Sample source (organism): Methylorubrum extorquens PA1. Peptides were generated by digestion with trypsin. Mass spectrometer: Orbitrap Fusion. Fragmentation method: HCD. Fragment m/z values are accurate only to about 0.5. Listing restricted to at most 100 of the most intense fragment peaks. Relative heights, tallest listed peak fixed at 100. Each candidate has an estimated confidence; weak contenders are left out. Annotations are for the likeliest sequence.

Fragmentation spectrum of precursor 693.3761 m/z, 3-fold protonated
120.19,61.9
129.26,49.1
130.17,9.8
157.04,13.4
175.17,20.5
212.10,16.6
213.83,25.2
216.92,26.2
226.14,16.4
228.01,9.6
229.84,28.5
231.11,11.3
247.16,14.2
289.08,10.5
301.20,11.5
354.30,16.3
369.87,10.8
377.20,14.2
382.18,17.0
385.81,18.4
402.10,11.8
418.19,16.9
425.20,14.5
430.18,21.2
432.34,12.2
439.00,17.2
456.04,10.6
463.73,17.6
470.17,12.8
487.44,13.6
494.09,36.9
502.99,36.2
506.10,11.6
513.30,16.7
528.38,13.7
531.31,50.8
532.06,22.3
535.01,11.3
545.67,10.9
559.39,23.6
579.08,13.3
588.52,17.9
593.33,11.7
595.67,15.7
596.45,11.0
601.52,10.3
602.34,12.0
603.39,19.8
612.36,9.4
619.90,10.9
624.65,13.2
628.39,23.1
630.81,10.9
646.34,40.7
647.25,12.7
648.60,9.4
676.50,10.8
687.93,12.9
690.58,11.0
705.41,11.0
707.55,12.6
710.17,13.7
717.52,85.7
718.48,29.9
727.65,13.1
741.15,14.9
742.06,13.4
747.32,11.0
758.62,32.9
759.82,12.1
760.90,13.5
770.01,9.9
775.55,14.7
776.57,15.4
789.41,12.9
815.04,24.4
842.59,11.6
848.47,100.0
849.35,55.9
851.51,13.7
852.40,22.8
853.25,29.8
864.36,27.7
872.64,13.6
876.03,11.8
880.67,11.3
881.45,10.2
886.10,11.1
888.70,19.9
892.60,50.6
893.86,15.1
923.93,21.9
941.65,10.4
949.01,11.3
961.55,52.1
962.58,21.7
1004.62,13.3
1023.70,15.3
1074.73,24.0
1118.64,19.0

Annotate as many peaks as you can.
m/z 175.17: y1
m/z 531.31: y4
m/z 646.34: y5
m/z 848.47: y7
m/z 961.55: y8
m/z 1074.73: y9
m/z 247.16: b2
m/z 432.34: b4
m/z 216.92: b4++
m/z 439.00: b8++
m/z 1004.62: b9
m/z 502.99: b9++
m/z 559.39: b10++
m/z 513.30: y4-H2O
m/z 494.09: b9-H2O++
m/z 628.39: b6 or y5-H2O
m/z 775.55: b7 or y13++
m/z 120.19: Imm-F
m/z 647.25: y5 iso1
m/z 849.35: y7 iso1
m/z 962.58: y8 iso1

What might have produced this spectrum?
1. FVKGPVFTQLLMADEINR (99%)

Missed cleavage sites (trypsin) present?
The number of missed sites is 1: after K3.